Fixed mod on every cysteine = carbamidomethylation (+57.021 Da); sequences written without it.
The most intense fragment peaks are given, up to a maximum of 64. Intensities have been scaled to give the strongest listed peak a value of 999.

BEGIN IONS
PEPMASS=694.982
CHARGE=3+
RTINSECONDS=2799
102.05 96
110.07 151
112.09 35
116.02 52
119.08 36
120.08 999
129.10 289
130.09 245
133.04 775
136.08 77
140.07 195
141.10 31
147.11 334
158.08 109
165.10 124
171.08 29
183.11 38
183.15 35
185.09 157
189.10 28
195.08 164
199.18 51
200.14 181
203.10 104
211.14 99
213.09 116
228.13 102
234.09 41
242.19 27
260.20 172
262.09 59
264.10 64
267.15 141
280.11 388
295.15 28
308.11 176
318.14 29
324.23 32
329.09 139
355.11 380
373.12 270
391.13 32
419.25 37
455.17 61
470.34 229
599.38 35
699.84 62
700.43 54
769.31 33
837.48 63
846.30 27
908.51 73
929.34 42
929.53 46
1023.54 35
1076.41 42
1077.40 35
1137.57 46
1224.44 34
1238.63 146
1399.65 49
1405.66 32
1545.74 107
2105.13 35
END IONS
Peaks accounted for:
102.05: a1+
110.07: imm H
120.08: imm F
129.10: y1-H2O+
130.09: y1-NH3+
133.04: imm C(cam)
147.11: y1+
183.15: internal PL-CO
203.10: a2+
211.14: internal PL
213.09: b2-H2O+
234.09: internal TC-CO
242.19: y2-H2O+
260.20: y2+
262.09: internal TC
267.15: internal FF-CO
280.11: internal CF-CO
295.15: internal FF
308.11: internal CF
324.23: internal PLL
373.12: b3-H2O+
391.13: b3+
419.25: y7++
455.17: internal CFF
470.34: y4+
599.38: y5+
699.84: y12++
700.43: y6+
837.48: y7+
908.51: y8+
1023.54: y9+
1238.63: y11+
1545.74: y13+
Proposed peptide: ETCFFCTNDAHTEPLLK
Chance of being right: 0.99
PTMs: only the fixed ones | Calculated mass: 2081.9187 Da | Share of listed intensity explained: 69% | Backbone bonds with an ion: 12 of 16 | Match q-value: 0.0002 | Source protein: Lipoprotein (TPE_2481, S6A1W7) | Location: 242-258 | Observed mass: 2081.924 Da

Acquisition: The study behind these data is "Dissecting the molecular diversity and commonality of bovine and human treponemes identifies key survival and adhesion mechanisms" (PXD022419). Sample conditions: organism: Treponema pedis; material: cell pellet. Proteolytic enzyme: trypsin. Data were collected on Q Exactive.